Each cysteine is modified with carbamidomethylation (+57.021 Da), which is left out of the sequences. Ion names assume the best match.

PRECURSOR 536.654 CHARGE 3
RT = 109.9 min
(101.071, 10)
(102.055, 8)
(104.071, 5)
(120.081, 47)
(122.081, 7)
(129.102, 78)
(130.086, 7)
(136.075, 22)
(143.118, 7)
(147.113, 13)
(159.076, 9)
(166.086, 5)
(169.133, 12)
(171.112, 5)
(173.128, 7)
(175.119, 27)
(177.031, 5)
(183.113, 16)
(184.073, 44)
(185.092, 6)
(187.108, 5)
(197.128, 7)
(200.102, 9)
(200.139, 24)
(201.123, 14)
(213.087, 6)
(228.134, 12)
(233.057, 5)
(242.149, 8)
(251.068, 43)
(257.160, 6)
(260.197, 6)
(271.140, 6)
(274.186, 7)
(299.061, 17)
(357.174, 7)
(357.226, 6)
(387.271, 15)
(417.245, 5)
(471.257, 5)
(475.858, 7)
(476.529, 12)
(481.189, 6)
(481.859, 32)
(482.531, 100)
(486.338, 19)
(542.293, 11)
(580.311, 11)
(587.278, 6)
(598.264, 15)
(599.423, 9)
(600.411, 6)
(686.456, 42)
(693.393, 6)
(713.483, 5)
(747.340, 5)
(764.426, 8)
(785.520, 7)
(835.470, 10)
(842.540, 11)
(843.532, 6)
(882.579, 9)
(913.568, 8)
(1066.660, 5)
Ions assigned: 175.119 is y(1)+, 274.186 is y(2)+, 387.271 is y(3)+, 486.338 is y(4)+, 599.423 is y(5)+, 686.456 is y(6)+, 785.520 is y(7)+, 882.579 is y(8)+, 1066.660 is y(10)+, 159.076 is b(2)+, 471.257 is b(5)+, 542.293 is b(6)+, 257.160 is y(2)-NH3+, 101.071 is immonium Q
Suggested sequence: SAIQAAPSPVSLVLVR
How sure: 0.99
Mods: none; Molecular formula: C72H126N20O21; Calculated monoisotopic mass: 1606.9406 Da; Cleavages seen: 11 of 15; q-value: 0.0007; Source protein: Rubredoxin-like domain-containing protein (D9Q98_010545, A0A9D4YXN8); Position in protein: 131-146; Residues whose order the peaks leave open: S1-A2, I3-A5, P7-S8

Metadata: Taxon: Chlorella vulgaris. Experimental condition: material: whole cells; treatment: spark discharge; extract: pellet; time: directly processed. Protease for the digest: trypsin. Spectra were acquired by HCD fragmentation; the instrument was Q Exactive.